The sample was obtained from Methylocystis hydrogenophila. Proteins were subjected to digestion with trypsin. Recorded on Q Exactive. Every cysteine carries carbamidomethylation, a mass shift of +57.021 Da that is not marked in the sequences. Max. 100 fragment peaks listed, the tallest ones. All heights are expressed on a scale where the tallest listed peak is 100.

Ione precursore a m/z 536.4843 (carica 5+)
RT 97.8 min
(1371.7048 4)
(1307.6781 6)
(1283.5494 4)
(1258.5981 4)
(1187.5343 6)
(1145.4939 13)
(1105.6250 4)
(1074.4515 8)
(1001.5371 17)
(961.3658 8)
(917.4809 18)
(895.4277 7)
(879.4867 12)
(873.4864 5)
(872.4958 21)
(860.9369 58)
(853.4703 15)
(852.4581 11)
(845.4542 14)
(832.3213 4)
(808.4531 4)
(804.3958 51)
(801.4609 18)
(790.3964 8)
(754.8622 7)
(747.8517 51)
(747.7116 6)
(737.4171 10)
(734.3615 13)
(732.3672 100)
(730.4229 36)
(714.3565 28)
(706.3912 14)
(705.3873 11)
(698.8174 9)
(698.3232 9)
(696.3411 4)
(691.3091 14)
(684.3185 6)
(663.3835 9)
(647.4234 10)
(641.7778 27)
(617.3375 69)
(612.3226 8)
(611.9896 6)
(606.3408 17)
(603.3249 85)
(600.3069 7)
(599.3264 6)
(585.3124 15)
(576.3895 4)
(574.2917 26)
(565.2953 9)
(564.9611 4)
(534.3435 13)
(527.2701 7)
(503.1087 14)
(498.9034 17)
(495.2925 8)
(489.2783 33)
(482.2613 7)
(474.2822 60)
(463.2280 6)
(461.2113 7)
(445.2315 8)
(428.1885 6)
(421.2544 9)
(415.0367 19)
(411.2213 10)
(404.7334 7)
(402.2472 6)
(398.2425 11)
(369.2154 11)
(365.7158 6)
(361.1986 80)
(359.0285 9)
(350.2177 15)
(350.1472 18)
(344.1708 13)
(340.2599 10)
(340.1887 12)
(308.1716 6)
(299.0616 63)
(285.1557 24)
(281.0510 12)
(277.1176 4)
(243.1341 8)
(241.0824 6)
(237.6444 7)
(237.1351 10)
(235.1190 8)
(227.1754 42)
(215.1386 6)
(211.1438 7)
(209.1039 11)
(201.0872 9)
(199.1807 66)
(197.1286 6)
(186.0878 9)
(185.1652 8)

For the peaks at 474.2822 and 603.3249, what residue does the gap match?
Delta = 129.0427; match: glutamate (E) (residue mass 129.0426).

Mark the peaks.
y2 +WR = 361.1986; y3 +I = 474.2822; y3²⁺ = 237.6444; y4 +E = 603.3249; y5 +E = 732.3672; y6 +L = 845.4542; y10 = 1307.6781; y14²⁺ = 895.4277; b2 +IL = 227.1754; b3 +I = 340.2599; b5 +VH = 576.3895; b6 +A = 647.4234; b10 = 1105.6250; b15²⁺ = 860.9369; b15³⁺ = 574.2917; b16²⁺ +L = 917.4809; b16³⁺ = 611.9896; y2-NH3 = 344.1708; y4-H2O = 585.3124; y5-H2O = 714.3565; a2 = 199.1807; internal-VHA = 308.1716; internal-PHD = 350.1472; internal-IVH = 350.2177; internal-IVHA = 421.2544; internal-PHDL = 463.2280; b16³⁺+i = 612.3226

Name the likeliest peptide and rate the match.
ILIVHALETDEHPHDLLEEIWR, very strong
Likely also present: NAVLPIEAAIQSNLR (3+, m/z 536.97): b2 = 186.0878; b3 = 285.1557; b4 = 398.2425; y3 = 402.2472; y4 = 489.2783; b5 = 495.2925; y5 = 617.3375; y6 = 730.4229; b7 = 737.4171; y7 = 801.4609; b8 = 808.4531; y8 = 872.4958; y9 = 1001.5371